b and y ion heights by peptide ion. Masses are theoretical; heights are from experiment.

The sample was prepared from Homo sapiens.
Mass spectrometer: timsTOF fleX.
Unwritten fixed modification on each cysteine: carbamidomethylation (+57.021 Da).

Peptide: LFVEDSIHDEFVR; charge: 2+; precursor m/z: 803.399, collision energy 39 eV
802.384 358 y6
804.414 876 b7
915.468 123 y7
941.473 296 b8
1002.500 704 y8
1056.500 469 b9
1117.527 605 y9
1246.570 1000 y10

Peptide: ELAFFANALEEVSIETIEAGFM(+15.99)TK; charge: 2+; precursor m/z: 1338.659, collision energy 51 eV
799.365 182 y7
864.425 691 b8
912.450 582 y8
977.509 964 b9
1013.497 436 y9
1106.552 1000 b10
1142.540 455 y10

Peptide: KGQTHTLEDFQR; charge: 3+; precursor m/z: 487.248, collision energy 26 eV
565.273 585 y4
694.315 683 y5
807.400 244 y6
908.447 1000 y7
1010.490 659 b9
1045.506 708 y8

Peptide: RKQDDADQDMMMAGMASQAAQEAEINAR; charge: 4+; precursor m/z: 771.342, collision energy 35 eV
602.257 610 b10++
643.316 704 b5
809.386 737 y16++
898.365 1000 b16++
930.464 212 y8
940.427 85 y18++
941.881 449 b17++
1001.501 373 y9
1005.910 483 b18++
1041.429 85 b19++
1072.465 136 b9
1072.538 186 y10
1076.948 288 b20++
1140.977 542 b21++

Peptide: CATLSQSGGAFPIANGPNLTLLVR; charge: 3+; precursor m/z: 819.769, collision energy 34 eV
933.409 821 b10
1080.478 447 b11
1096.647 1000 y10
1167.684 196 y11

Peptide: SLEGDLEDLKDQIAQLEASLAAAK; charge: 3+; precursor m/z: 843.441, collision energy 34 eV
873.504 235 y9
884.952 377 b16++
892.991 398 y17++
949.473 796 b17++
957.513 377 y18++
972.452 449 b9
984.992 490 b18++
1001.563 806 y10
1014.055 837 y19++
1028.508 1000 b19++
1071.568 459 y20++
1072.600 551 y11
1085.050 918 b20++
1100.079 725 y21++
1100.547 265 b10
1120.568 245 b21++
1156.087 102 b22++
1164.600 643 y22++
1191.605 347 b23++

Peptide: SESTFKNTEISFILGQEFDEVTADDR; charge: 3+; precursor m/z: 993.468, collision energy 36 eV
805.369 361 y7
891.949 454 b16++
920.396 113 y8
921.431 587 y16++
956.470 1000 b17++
1030.005 433 b18++
1042.495 598 y18++
1067.464 464 y9
1087.518 649 b19++
1137.542 113 b10
1152.039 680 b20++
1381.661 103 y24++

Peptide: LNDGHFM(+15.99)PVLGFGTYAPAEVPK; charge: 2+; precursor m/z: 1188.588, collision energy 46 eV
831.345 1000 b7
975.515 381 y9
1027.467 643 b9
1032.536 262 y10
1179.604 131 y11

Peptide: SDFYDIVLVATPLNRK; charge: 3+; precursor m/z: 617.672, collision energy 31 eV
799.478 1000 y7
840.377 204 b7
882.488 796 y15++
898.547 796 y8
953.461 944 b8
1011.631 574 y9

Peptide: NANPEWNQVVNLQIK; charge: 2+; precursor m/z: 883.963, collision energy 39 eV
712.305 583 b6
826.348 152 b7
941.578 443 y8
954.406 759 b8
1053.475 595 b9
1055.621 646 y9
1152.543 139 b10
1241.700 1000 y10
1507.729 405 b13

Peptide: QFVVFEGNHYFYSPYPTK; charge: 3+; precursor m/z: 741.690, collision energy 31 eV
801.865 1000 y13++
855.425 936 y7
858.396 177 b14++
875.399 952 y14++
921.446 161 b8
924.933 468 y15++
974.467 452 y16++
1002.493 468 y8
1048.002 661 y17++

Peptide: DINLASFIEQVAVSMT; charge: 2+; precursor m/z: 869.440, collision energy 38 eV
735.371 615 y7
864.413 615 y8
874.467 461 b8
977.497 892 y9
1003.509 1000 b9
1131.568 892 b10
1211.598 185 y11
1301.674 323 b12

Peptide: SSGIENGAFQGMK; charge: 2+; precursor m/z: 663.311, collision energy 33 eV
588.262 268 b6
852.403 191 y8
863.389 357 b9
981.446 1000 y9
991.448 210 b10
1048.469 140 b11
1094.530 357 y10
1151.551 153 y11